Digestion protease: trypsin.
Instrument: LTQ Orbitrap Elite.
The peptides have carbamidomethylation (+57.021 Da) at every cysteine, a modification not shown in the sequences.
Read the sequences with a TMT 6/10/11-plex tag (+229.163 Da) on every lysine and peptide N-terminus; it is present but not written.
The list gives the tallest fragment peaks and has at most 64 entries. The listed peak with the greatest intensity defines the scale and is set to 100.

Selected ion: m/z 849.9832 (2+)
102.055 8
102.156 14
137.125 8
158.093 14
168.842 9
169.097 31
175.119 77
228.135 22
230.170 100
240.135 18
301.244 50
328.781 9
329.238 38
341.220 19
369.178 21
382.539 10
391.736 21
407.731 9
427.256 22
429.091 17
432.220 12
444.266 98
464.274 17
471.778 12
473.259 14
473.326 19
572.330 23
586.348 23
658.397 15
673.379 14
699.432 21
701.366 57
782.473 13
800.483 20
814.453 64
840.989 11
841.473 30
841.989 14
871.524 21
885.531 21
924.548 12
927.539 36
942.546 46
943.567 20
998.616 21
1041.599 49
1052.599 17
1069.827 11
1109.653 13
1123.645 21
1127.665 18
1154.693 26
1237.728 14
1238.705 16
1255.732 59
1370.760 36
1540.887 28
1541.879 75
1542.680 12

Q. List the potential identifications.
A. VDQEIINIIQER, high

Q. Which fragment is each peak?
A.
- whole tag, 230.170
- b2, 444.266
- y1, 175.119
- b5, 814.453
- b4, 701.366
- a1, 301.244
- b1, 329.238
- b6, 927.539
- p-NH3 2+, 841.473
- b3, 572.330
- y7, 885.531
- y8, 998.616
- internal IIN, 341.220
- y5, 658.397
- y1-NH3, 158.093
- y9-H2O, 1109.653
- y3, 432.220
- p-H2O 2+, 840.989
- Imm-E, 102.055